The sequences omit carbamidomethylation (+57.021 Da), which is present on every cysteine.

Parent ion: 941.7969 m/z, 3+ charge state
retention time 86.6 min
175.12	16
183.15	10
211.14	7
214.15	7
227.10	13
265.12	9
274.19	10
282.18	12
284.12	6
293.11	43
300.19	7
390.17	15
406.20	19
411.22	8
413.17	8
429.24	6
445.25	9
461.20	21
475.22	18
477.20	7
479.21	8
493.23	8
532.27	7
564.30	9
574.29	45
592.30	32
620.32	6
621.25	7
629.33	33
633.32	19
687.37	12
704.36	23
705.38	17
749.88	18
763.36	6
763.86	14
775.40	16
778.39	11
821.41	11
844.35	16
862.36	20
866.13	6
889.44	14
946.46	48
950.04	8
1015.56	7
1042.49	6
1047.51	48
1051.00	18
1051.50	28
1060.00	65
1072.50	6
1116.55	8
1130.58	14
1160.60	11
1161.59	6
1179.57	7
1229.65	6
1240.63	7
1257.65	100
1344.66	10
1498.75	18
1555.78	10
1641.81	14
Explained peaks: y12 1257.65; y21²⁺ 1060.00; y9 946.46; y10 1047.51; b5-H2O 574.29; b2 293.11; y12²⁺ 629.33; b5 592.30; y21-NH3²⁺ 1051.50; y6 704.36; b3 406.20; y5 633.32; b4-H2O 475.22; y15 1498.75; y15²⁺ 749.88; y21-H2O²⁺ 1051.00; b6 705.38; y1 175.12; y7 775.40; internal PEY 390.17; y8 889.44; internal PE 227.10; b6-H2O 687.37; internal ISV-H2O 282.18; y16²⁺ 778.39; y11 1160.60; y2 274.19; y16 1555.78; internal IP-CO 183.15; a2 265.12; a5 564.30; y22²⁺ 1116.55; b4 493.23; internal PEYSSG 621.25; y12-NH3 1240.63; y4 532.27; internal IP 211.14; internal PEYS 477.20; internal ISV 300.19; internal EISV 429.24; y12-H2O²⁺ 620.32
Best match: YEISVIPEYSSGPGSPLTGNAATEEVR [high, 99%]
Chemical formula: C123H191N31O45 | Precursor error: +2.8 ppm | Share of listed intensity explained: 79% | Bond coverage: 18 of 26 | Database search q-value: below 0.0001 | Measured neutral mass: 2822.369 Da

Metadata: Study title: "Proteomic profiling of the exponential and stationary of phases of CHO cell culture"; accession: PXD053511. The origin of the sample is Cricetulus griseus. Sample conditions: strain: CHO-K1GS (non-antibody producing); material: cell pellet; medium: CD FortiCHO with 4 mM L-glutamine; treatment: cycloheximide before harvest; dose: 100 µg/ml for 5 min; time: 96 h (exponential phase). Cleaved with trypsin. Instrument: Orbitrap Eclipse (fragmentation by HCD).